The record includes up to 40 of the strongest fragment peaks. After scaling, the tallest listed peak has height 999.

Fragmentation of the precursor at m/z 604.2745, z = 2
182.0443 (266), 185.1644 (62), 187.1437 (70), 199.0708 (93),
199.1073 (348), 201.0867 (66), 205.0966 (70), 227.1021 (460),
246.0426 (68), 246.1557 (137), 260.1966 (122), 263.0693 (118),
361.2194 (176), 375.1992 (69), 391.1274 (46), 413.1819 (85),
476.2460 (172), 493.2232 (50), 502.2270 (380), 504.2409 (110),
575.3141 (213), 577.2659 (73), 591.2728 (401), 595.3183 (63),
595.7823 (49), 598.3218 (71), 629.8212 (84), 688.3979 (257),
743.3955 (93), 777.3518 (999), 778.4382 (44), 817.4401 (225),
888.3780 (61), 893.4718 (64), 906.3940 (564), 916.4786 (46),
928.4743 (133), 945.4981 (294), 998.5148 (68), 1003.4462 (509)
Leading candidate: GFPEWSEEAR (almost certain)
Molecular formula: C54H74N14O18; Calculated mass: 1206.5306 Da; Error: +3.2 ppm; Matched intensity: 59%; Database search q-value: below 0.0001; Protein: Phosphoenolpyruvate carboxylase (ppc, Q8KBZ2); Residues: 422-431; Species: Chlorobaculum tepidum; Measured neutral mass: 1206.534 Da; Order not shown by the fragments: G1-F2, A9-R10
Fragment ions: {"int. PE-CO": 199.11, "int. EA": 201.09, "b2": 205.10, "int. PE": 227.10, "y2": 246.16, "y3": 375.20, "b4-H2O": 413.18, "y8-H2O++": 493.22, "y8++": 502.23, "y4": 504.24, "y5": 591.27, "y6": 777.35, "y7-H2O": 888.38, "y7": 906.39, "y8": 1003.45}
Looks chimeric with: DM(ox)QELVDSVR (2+, m/z 604.28): b2 263.07, y3 361.22, b3 391.13, y4 476.25, y5 575.31, y6 688.40, y7 817.44, y8 945.50

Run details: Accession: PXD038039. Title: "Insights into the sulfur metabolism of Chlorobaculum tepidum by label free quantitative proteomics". Source species: Chlorobaculum tepidum TLS. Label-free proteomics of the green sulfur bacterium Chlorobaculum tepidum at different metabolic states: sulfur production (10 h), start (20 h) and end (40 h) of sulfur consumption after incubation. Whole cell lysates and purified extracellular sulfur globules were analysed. Sample details: material: whole cell lysate; time: 40 hours post incubation. Peptides were generated by digestion with trypsin. Ion dissociation was performed by HCD.